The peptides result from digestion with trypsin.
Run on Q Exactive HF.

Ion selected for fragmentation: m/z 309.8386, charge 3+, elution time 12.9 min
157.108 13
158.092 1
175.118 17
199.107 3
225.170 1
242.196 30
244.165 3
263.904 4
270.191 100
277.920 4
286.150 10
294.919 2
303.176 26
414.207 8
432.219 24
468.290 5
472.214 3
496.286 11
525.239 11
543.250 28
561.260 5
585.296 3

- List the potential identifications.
  RLPEEQR [98%]

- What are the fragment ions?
  * 157.108 = y1-H2O+
* 158.092 = y1-NH3+
* 175.118 = y1+
* 242.196 = a2+
* 270.191 = b2+
* 286.150 = y2-NH3+
* 303.176 = y2+
* 414.207 = y3-H2O+
* 432.219 = y3+
* 468.290 = a4+
* 496.286 = b4+
* 543.250 = y4-H2O+
* 561.260 = y4+

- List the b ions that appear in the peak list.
  b2 and b4.

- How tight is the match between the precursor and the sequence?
  Calculation gives m/z 309.8384, hence an error of +0.6 ppm.

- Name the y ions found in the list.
  y1, y2, y3 and y4.